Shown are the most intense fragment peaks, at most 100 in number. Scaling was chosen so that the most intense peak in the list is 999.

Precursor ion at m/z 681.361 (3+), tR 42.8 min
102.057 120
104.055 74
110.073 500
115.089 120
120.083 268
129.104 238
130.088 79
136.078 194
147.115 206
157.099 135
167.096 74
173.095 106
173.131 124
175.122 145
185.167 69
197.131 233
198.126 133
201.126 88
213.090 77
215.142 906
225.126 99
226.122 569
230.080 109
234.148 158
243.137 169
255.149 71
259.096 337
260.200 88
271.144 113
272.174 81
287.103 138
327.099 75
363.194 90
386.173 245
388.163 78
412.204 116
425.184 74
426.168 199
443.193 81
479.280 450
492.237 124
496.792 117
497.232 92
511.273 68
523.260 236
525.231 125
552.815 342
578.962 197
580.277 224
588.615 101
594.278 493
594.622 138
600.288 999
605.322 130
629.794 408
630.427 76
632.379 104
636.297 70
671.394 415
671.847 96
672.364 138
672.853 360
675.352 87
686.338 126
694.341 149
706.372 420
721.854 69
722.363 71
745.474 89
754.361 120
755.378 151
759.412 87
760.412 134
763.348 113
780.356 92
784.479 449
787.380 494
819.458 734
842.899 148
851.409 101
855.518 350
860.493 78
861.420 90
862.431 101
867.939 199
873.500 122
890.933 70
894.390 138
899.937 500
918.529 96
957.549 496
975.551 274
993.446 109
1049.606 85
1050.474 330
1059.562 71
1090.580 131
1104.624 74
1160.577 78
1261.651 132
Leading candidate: RYENEAMVGHAIASAGIPR
Assignment confidence: fairly confident
Competing matches: -
Mods: none; Calculated monoisotopic mass: 2041.0163 Da; Intensity explained: 24%; Bonds covered: 10 of 18; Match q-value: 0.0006; Residues whose order the peaks leave open: R1-A6, S14-I17
Identified fragments: 110.07 -> imm(H) | 594.28 -> b10++ | 784.48 -> y8 | 671.39 -> y7 | 629.79 -> b11++ | 855.52 -> y9 | 1050.47 -> b9 | 975.55 -> y10-NH3 | 136.08 -> imm(Y) | 175.12 -> y1 | 894.39 -> b7 | 686.34 -> b12++ | 102.06 -> imm(E) | 496.79 -> y10++ | 763.35 -> b6 | 497.23 -> b8++ | 675.35 -> parent-H2O+++ | 1049.61 -> y11 | 272.17 -> y2 | 104.06 -> imm(M) | 255.15 -> y2-NH3 | 721.85 -> b13++
Another precursor seems to contribute: EEFPDLTVEKR, 2+, precursor 681.86. Ions: 259.10 -> b2 | 632.38 -> y5 | 860.49 -> y7 | 957.55 -> y8 | 1104.62 -> y9

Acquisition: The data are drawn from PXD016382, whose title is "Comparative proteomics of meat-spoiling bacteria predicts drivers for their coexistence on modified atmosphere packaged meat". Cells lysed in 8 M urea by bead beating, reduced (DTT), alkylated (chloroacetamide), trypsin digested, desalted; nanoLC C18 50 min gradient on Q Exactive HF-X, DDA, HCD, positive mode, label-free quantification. Protease: trypsin. The instrument in this experiment was Q Exactive HF-X; ions were fragmented by HCD.